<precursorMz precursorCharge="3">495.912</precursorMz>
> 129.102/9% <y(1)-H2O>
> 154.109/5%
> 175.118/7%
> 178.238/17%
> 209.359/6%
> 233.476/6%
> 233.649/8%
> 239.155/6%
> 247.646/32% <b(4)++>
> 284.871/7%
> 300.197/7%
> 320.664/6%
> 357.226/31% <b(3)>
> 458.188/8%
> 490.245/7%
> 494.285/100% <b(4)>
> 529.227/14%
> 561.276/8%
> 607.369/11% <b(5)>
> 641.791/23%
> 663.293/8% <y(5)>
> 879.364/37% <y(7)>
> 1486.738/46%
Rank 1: RSLHISEQC(cam)NNK
Estimated probability: 0.90
Modifications: carbamidomethylation on C9 | Formula: C59H100N22O21S | Theoretical neutral mass: 1484.7154 Da | Explained intensity: 56% | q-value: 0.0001 | Source protein: Cullin-4A (LOC113502053, A0A7E5WGH3) | Measured neutral mass: 1484.714 Da | Stretches of unproven order: R1-L3, S6-E7, Q8-K12

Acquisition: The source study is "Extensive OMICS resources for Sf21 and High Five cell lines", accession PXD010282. The study covers Spodoptera frugiperda and Trichoplusia ni. Sample details: strain: High Five; material: cells; extract: tryptic peptides, high pH reversed-phase prefractionated; method: MaxQuant Andromeda peak list, HCD FTMS. Enzymatic digestion was performed using trypsin. Multiply charged fragments may be listed at their singly charged m/z, since the data were charge-deconvoluted.